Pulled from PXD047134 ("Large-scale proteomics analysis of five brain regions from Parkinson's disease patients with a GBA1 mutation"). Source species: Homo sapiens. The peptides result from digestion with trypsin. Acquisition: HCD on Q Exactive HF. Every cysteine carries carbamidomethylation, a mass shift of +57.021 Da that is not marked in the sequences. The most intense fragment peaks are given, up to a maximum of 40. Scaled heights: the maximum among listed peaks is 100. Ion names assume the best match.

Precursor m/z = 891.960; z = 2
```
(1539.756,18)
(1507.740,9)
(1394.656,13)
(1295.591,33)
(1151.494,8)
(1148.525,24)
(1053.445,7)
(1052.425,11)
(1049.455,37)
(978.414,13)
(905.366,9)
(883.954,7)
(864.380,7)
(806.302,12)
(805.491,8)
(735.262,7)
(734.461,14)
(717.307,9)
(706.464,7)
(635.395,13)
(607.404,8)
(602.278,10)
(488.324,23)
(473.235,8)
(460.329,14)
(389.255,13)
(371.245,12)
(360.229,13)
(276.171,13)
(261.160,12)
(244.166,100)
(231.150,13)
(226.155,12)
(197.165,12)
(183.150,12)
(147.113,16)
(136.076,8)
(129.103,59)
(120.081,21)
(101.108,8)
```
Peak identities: 244.166 y2+, 129.103 y1-H2O+, 1049.455 y9+, 1295.591 y11+, 1148.525 y10+, 488.324 b4+, 120.081 imm(F), 1539.756 b13+, 147.113 y1+, 734.461 b6+, 460.329 a4+, 978.414 y8+, 635.395 b5+, 360.229 internal-FLV, 1394.656 y12+, 276.171 b2+, 389.255 b3+, 226.155 y2-H2O+, 261.160 internal-FL, 371.245 b3-H2O+, 602.278 y5+, 1507.740 y13+, 717.307 y6+, 805.491 b7+, 473.235 y4+, 101.108 a1+, 706.464 a6+, 864.380 y7+
Proposed peptide: KFLVFVANFDENDPK
Match confidence: confident
Runners-up: none in contention
Modified residues: none
Chemical formula: C84H123N19O24
Cleavages seen: 12 of 14
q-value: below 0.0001
Organism: Homo sapiens
Neutral mass: 1781.905 Da